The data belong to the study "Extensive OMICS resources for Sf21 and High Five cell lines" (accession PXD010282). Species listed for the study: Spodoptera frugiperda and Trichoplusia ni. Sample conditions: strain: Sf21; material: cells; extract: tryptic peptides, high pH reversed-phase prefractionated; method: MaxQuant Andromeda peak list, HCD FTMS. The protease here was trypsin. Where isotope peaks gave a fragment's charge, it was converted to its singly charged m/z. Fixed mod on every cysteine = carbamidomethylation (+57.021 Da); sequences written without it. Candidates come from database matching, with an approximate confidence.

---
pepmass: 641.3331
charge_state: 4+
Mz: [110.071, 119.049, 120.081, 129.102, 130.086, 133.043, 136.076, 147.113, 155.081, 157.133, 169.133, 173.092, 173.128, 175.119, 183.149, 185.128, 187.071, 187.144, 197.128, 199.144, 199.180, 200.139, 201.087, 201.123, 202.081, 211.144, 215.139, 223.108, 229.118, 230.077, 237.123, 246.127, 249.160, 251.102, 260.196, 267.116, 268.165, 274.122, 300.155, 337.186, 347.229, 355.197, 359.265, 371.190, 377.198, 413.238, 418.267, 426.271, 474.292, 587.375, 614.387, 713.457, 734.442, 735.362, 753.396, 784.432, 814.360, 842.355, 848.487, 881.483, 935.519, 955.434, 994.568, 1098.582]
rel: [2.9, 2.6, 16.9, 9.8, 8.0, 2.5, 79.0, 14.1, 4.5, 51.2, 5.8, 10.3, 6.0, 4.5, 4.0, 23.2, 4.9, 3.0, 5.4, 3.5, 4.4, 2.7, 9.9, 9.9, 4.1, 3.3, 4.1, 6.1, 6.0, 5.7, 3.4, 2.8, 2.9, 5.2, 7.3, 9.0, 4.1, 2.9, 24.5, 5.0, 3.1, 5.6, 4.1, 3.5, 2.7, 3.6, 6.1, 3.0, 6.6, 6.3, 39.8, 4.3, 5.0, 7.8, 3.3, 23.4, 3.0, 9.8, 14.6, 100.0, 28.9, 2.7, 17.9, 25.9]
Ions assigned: y_1 +K at 147.113, y_2 +I at 260.196, y_3 +S at 347.229, y_4 +A at 418.267, y_6 +PV at 614.387, y_7 +V at 713.457, b_2 +ND at 230.077, y_1-H2O at 129.102, y_1-NH3 at 130.086, y_4-NH3++ at 201.123, a_2 at 202.081, int(PVA) at 268.165, int(PVAS) at 355.197, H immonium at 110.071, F immonium at 120.081, Y immonium at 136.076
Putative peptide: NDDEDSAHKLFTLVTYVPVASIK
How sure: 0.90
Molecular formula: C115H180N28O38
Theoretical neutral mass: 2561.3013 Da
Intensity explained: 31%
Bond coverage: 7 of 22
Measured neutral mass: 2561.303 Da